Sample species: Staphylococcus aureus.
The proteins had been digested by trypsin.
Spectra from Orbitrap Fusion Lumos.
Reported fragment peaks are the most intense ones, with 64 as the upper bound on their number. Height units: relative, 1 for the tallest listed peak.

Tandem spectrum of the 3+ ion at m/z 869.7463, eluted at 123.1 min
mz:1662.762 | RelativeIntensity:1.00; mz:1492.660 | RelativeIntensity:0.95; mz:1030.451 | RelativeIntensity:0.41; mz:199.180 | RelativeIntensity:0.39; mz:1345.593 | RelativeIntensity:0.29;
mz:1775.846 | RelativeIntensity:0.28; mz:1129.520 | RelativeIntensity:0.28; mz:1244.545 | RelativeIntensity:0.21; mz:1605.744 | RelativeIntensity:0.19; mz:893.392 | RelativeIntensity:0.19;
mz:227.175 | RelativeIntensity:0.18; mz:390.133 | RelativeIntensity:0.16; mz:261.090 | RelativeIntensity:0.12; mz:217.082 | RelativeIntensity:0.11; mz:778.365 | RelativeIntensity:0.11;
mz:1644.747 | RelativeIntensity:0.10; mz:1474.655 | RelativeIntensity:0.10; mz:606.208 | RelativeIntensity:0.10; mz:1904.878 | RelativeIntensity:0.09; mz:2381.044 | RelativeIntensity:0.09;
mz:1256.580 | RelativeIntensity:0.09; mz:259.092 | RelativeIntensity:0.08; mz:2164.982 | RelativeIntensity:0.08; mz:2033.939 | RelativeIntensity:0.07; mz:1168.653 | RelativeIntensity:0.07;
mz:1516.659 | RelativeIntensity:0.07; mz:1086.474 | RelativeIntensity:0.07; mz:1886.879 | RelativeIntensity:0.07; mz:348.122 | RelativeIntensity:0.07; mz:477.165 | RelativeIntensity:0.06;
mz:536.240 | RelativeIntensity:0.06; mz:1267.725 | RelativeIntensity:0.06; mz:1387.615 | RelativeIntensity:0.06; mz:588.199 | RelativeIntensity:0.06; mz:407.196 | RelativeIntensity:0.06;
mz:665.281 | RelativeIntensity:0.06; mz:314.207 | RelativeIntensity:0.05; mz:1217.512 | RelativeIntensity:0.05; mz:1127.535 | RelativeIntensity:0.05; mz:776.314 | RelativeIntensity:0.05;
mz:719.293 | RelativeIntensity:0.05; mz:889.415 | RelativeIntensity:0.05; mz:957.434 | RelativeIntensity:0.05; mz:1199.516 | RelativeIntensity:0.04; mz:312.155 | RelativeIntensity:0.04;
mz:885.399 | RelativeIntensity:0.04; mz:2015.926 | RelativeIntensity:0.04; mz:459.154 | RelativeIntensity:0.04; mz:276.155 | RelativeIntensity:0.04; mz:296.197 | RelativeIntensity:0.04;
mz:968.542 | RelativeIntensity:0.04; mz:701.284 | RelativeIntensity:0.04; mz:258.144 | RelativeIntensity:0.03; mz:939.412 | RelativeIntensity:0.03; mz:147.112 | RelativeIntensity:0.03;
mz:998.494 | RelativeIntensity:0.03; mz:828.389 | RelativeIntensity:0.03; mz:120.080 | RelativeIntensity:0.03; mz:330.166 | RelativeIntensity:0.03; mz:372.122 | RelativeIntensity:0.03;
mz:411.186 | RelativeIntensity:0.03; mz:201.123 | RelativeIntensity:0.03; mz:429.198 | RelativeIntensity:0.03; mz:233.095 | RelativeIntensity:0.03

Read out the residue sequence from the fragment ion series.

For precursor m/z 869.7463 and charge 3+: neutral mass 2606.217 Da.

y ladder as read from the C-terminus, with water plus a proton (19.018) as the base:
y1 147.112: +128.094 = K
y2 276.155: +129.043 = E
y3 407.196: +131.041 = M
y4 536.240: +129.044 = E
y5 665.281: +129.041 = E
y6 778.365: +113.084 = L/I
y7 893.392: +115.027 = D
y8 1030.451: +137.059 = H
y9 1129.520: +99.069 = V
y10 1244.545: +115.025 = D
y11 1345.593: +101.048 = T
y12 1492.660: +147.067 = F
y13 1605.744: +113.084 = L/I
y14 1662.762: +57.018 = G
y15 1775.846: +113.084 = L/I
y16 1904.878: +129.032 = E
y17 2033.939: +129.061 = E
y18 2164.982: +131.043 = M
y20 2381.044: +216.062 = a mass that would fit D + T, or E + S
How far from the last y ion to MH+? 226.18 = tentatively L/I + L/I

Starting from a proton (1.007), the b series reads from the N-terminus:
b2 227.175: +226.168 = tentatively L/I + L/I
b3 314.207: +87.032 = S

Joining the ladders at b 314.207 and y 2164.982: 129.04 = E

Result: <226.168>SEMEELGLFTDVHDLEEMEK, incomplete where a mass is shown. Mass does not tell L from I, so L stands for either.

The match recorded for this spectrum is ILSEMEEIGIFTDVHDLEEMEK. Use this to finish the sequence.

226.168 Da is IL, whose residues add up to 226.168.
Peptide mass: 2606.213 Da (calculated).

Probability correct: 99%
Matched peaks: y1 147.11; y2 276.16; y3 407.20; y4 536.24; y5 665.28; y6 778.37; y7 893.39; y8 1030.45; y9 1129.52; y10 1244.55; y11 1345.59; y12 1492.66; y13 1605.74; y14 1662.76; y15 1775.85; y16 1904.88; y17 2033.94; y18 2164.98; y20 2381.04; b2 227.18; b3 314.21; y2-H2O 258.14; y12-H2O 1474.66; y14-H2O 1644.75; y16-H2O 1886.88; y17-H2O 2015.93; b3-H2O 296.20; a2 199.18; internal-LS 201.12; internal-SE 217.08; internal-EM-CO 233.10; internal-EE 259.09; internal-EM 261.09; internal-LSE-H2O 312.16; internal-LSE 330.17; internal-SEM 348.12; internal-EME-H2O 372.12; internal-EME 390.13; internal-EEIG 429.20; internal-SEME 477.17; immonium F 120.08